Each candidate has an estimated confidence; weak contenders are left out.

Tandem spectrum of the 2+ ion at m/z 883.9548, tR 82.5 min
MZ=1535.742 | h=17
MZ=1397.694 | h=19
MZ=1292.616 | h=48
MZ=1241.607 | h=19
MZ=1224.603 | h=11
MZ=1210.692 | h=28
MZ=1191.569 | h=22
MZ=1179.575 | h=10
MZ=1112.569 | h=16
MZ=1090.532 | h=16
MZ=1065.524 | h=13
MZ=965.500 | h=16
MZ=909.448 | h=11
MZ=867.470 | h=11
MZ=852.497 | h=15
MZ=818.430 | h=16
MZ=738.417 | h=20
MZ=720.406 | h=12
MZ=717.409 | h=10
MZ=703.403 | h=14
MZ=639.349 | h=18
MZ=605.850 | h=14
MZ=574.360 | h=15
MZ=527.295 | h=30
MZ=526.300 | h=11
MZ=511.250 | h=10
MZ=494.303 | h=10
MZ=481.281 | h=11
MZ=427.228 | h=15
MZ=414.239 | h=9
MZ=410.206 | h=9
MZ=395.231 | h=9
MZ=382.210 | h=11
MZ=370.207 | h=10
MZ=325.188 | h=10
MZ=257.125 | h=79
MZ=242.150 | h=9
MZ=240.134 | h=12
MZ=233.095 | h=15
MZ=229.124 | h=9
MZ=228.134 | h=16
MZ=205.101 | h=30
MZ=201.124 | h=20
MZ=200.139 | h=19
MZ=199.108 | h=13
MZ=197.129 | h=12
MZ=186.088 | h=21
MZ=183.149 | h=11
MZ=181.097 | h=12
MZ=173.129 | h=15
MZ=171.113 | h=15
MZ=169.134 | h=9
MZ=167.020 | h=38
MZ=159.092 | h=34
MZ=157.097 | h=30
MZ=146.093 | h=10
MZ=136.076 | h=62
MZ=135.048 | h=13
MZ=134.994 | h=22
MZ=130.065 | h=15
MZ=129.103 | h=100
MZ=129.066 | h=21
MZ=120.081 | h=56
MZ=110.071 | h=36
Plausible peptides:
1. AGQLGVEFFDEKLNSL (confidence 99%)
Modifications: none
Calculated monoisotopic mass: 1765.8887 Da
Precursor error: +3.6 ppm
Intensity explained: 26%
Bonds covered: 10 of 15
Marked peaks: 574.360 is y5, 703.403 is y6, 818.430 is y7, 965.500 is y8, 1112.569 is y9, 1241.607 is y10, 1397.694 is y12, 129.066 is b2, 257.125 is b3, 370.207 is b4, 427.228 is b5, 526.300 is b6, 201.124 is y2-H2O, 410.206 is b5-NH3, 120.081 is imm(F)

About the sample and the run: The study covers Escherichia coli and Homo sapiens. Sample details: strain: A549; material: cells. These peptides were analyzed without prior protease digestion. Note that the data were acquired on Orbitrap Exploris 480 with HCD fragmentation.